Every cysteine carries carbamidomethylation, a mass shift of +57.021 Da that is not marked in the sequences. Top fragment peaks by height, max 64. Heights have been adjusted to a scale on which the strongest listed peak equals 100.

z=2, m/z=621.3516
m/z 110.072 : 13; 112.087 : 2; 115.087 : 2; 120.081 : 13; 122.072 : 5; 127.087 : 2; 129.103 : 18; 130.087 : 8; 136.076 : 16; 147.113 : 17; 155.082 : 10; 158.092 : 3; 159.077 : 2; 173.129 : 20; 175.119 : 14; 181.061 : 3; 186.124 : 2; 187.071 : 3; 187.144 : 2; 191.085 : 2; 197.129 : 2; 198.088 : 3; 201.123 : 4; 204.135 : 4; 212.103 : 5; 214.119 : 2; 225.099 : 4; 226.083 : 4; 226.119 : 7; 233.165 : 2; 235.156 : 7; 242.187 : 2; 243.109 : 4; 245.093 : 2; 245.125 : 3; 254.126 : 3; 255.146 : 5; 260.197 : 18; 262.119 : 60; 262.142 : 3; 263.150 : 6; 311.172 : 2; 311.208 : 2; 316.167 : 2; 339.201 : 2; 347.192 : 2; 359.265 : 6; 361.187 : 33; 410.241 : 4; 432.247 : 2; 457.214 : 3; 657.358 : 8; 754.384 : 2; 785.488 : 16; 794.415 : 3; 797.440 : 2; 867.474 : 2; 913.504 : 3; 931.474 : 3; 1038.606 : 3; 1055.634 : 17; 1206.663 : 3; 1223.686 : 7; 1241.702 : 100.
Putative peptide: GENRPSILLSR
Match confidence: 90%
Mods: none
Formula: C52H92N18O17
Monoisotopic mass: 1240.6888 Da
Precursor error: -0.1 ppm
Explained intensity: 32%
Bond coverage: 5 of 10
Precursor neutral mass: 1240.689 Da
Residues the ladder does not order: G1-E2, N3-R4, P5-I7, L9-S10
Explained peaks:
m/z 110.072 : 13 = ?; 112.087 : 2 = immonium R-NH3; 115.087 : 2 = ?; 120.081 : 13 = ?; 122.072 : 5 = ?; 127.087 : 2 = ?; 129.103 : 18 = ?; 130.087 : 8 = ?; 136.076 : 16 = ?; 147.113 : 17 = ?; 155.082 : 10 = ?; 158.092 : 3 = y1-NH3; 159.077 : 2 = a2; 173.129 : 20 = ?; 175.119 : 14 = y1; 181.061 : 3 = ?; 186.124 : 2 = ?; 187.071 : 3 = b2; 187.144 : 2 = ?; 191.085 : 2 = ?; 197.129 : 2 = ?; 198.088 : 3 = ?; 201.123 : 4 = ?; 204.135 : 4 = ?; 212.103 : 5 = ?; 214.119 : 2 = ?; 225.099 : 4 = ?; 226.083 : 4 = ?; 226.119 : 7 = ?; 233.165 : 2 = ?; 235.156 : 7 = ?; 242.187 : 2 = ?; 243.109 : 4 = ?; 245.093 : 2 = ?; 245.125 : 3 = y2-NH3; 254.126 : 3 = ?; 255.146 : 5 = ?; 260.197 : 18 = ?; 262.119 : 60 = ?; 262.142 : 3 = ?; 263.150 : 6 = ?; 311.172 : 2 = ?; 311.208 : 2 = ?; 316.167 : 2 = ?; 339.201 : 2 = ?; 347.192 : 2 = ?; 359.265 : 6 = ?; 361.187 : 33 = ?; 410.241 : 4 = ?; 432.247 : 2 = ?; 457.214 : 3 = b4; 657.358 : 8 = ?; 754.384 : 2 = b7; 785.488 : 16 = y7; 794.415 : 3 = ?; 797.440 : 2 = ?; 867.474 : 2 = b8; 913.504 : 3 = ?; 931.474 : 3 = ?; 1038.606 : 3 = y9-NH3; 1055.634 : 17 = y9; 1206.663 : 3 = ?; 1223.686 : 7 = ?; 1241.702 : 100 = parent.

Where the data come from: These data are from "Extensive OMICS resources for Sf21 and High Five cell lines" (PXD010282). The study's record names Spodoptera frugiperda and Trichoplusia ni. Experimental condition: strain: Sf21; material: cells; extract: tryptic peptides, high pH reversed-phase prefractionated; method: MaxQuant Andromeda peak list, HCD FTMS. Digest: trypsin. These are deconvoluted peaks, so an ion of higher charge, the precursor included, can appear at its 1+ m/z.